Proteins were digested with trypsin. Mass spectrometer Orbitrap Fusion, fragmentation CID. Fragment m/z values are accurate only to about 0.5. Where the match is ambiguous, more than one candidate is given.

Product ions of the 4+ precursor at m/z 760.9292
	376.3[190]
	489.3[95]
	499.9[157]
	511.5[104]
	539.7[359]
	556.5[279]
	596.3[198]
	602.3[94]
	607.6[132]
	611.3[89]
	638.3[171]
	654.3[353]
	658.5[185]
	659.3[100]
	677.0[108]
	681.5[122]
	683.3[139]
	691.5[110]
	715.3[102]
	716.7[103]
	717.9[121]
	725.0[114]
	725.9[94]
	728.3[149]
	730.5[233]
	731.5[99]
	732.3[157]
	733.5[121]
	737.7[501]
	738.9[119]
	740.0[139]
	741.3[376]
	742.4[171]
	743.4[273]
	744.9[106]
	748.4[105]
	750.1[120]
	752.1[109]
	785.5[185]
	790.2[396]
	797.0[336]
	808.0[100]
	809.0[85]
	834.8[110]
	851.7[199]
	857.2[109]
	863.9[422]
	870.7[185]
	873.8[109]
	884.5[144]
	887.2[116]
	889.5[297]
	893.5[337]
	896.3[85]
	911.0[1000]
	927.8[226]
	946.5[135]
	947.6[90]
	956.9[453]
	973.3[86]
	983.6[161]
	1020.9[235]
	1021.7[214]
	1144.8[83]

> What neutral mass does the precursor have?
3039.688 Da, calculated as (m/z − 1.00728) × 4.

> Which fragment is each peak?
911.0 = b11^2+, 956.9 = y11^2+, 863.9 = y10^2+, 790.2 = y9^2+, 654.3 = y3, 376.3 = y1, 658.5 = b9^2+, 489.3 = a3, 1144.8 = b15^2+

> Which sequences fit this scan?
[TMT6plex]-SAEK[Acetyl]EISLWFK[TMT6plex]PEELVDYK[TMT6plex]
Estimated confidence: good, 95%

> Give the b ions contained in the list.
b9, b11 and b15.

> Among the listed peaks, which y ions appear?
y1, y3, y9, y10 and y11.